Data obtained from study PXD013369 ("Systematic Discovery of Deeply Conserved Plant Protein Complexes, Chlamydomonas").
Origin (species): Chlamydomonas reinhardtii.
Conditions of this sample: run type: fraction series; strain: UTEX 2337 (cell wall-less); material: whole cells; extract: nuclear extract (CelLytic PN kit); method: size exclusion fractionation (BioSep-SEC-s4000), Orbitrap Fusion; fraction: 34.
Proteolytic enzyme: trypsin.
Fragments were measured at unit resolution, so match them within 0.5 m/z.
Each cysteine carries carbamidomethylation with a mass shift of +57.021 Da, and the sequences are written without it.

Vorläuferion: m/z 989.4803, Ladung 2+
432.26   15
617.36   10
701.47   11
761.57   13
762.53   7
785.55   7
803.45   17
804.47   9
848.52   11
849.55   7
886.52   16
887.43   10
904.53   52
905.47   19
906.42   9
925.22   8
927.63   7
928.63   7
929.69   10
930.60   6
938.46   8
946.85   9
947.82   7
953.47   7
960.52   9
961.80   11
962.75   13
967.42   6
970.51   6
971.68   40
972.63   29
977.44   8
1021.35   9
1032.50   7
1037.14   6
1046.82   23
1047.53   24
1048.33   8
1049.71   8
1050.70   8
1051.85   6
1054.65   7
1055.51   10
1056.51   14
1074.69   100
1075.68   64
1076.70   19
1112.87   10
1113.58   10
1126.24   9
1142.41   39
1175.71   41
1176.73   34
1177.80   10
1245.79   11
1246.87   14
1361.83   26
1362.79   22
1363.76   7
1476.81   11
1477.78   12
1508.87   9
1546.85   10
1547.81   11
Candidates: {"AMADLDWTPEFGLVDGLK": "99%"}
Modifications: none
Theoretical neutral mass: 1976.9554 Da
Ions assigned: 432.26: y4 | 617.36: b6 | 701.47: y7 | 785.55: b7-H2O | 803.45: b7 | 804.47: b7+i | 848.52: y8 | 849.55: y8+i | 886.52: b8-H2O | 887.43: b8-H2O+i | 904.53: b8 | 905.47: b8+i | 1074.69: y10 | 1075.68: y10+i | 1175.71: y11 | 1176.73: y11+i | 1361.83: y12 | 1362.79: y12+i | 1476.81: y13 | 1477.78: y13+i | 1546.85: b14 | 1547.81: b14+i